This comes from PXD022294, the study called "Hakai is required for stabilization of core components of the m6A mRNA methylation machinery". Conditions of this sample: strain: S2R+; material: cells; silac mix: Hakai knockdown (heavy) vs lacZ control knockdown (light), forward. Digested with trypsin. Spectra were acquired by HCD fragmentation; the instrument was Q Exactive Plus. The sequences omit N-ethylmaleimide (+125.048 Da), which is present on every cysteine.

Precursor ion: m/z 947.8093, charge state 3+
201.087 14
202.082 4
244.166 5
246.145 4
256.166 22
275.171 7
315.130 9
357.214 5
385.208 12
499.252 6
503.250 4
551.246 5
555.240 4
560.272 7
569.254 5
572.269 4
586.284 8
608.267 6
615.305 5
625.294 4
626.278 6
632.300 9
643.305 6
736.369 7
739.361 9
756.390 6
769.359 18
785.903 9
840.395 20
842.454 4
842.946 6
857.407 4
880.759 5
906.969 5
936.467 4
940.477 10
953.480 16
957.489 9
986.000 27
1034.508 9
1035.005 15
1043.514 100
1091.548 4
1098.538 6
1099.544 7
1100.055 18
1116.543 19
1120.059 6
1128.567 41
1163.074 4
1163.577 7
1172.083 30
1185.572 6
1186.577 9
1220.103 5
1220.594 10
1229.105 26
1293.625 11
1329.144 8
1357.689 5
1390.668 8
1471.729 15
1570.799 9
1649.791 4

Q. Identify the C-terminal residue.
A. Lysine, K.

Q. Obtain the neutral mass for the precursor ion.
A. Multiplying (m/z − 1.00728) by 3 gives a neutral mass of 2840.406 Da.

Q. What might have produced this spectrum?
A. ALAENSGIN(deam)GTEIVNQLYLAHNNEAGK (prob. 99%)

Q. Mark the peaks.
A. int AE (201.087), int NS (202.082), b3+ (256.166), y3+ (275.171), int AEN (315.130), a4+ (357.214), b4+ (385.208), b5+ (499.252), b6-NH3+ (569.254), b6+ (586.284), b7-H2O+ (625.294), b7-NH3+ (626.278), y6+ (632.300), b7+ (643.305), y13++ (736.369), b8-NH3+ (739.361), b8+ (756.390), y7+ (769.359), y14++ (785.903), y8+ (840.395), y16++ (906.969), y9+ (953.480), y17++ (957.489), y18++ (986.000), y19-H2O++ (1034.508), y19-NH3++ (1035.005), y19++ (1043.514), y20-NH3++ (1091.548), y10-H2O+ (1098.538), y10-H2O+ M+1 (1099.544), y20++ (1100.055), y10+ (1116.543), y21-NH3++ (1120.059), y21++ (1128.567), y22-H2O++ (1163.074), y22-NH3++ (1163.577), y22++ (1172.083), y23-H2O++ (1220.103), y23-NH3++ (1220.594), y23++ (1229.105), y24++ (1293.625), y25++ (1329.144), y12+ (1357.689), y13+ (1471.729), y14+ (1570.799)

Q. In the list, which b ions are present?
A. b3, b4, b5, b6, b7 and b8.

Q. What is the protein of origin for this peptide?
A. T-complex protein 1 subunit theta (CCT8, Q7K3J0), residues 451 to 477.

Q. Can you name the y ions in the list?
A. y3, y6, y7, y8, y9, y10, y12, y13, y14, y16, y17, y18, y19, y20, y21, y22, y23, y24 and y25.